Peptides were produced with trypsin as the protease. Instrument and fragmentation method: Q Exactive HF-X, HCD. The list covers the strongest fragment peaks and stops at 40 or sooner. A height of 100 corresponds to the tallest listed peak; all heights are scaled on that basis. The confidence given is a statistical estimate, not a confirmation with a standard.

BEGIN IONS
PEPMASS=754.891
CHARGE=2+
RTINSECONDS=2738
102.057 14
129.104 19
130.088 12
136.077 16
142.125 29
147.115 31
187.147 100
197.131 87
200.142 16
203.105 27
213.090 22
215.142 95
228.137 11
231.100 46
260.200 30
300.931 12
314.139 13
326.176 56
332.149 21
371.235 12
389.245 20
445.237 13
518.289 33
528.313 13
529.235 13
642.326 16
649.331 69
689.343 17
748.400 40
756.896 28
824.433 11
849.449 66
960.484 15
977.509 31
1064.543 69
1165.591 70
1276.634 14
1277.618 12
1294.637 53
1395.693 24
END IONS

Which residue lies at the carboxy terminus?
That is lysine (K).

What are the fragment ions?
a2 = 187.147 | b2 = 215.142 | b2-H2O = 197.131 | y10 = 1165.591 | y9 = 1064.543 | y5 = 649.331 | y7 = 849.449 | b3-H2O = 326.176 | y11 = 1294.637 | TE internal = 231.100 | y6 = 748.400 | y4 = 518.289 | y1 = 147.115 | y8 = 977.509 | y2 = 260.200 | TE-CO internal = 203.105 | y12 = 1395.693 | TE-H2O internal = 213.090 | TET internal = 332.149 | y3 = 389.245 | y1-H2O = 129.104 | y12-H2O++ = 689.343 | y8-NH3 = 960.484 | imm E = 102.057 | y11-H2O = 1276.634 | TET-H2O internal = 314.139 | b4 = 445.237 | y11-NH3 = 1277.618 | y3-H2O = 371.235 | y1-NH3 = 130.088

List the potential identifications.
ITETSQTVMEELK [secure, 99%]

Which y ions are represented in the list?
y1, y2, y3, y4, y5, y6, y7, y8, y9, y10, y11 and y12.

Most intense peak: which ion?
At m/z 187.147 the ion is a2, which denotes the first 2 residues (IT), charge 1+, minus CO.

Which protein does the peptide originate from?
ABC transporter permease (RAK27_02770, A0AAW9K5H2, Carnobacterium maltaromaticum), residues 192 to 204.

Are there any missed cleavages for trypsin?
Count: 0.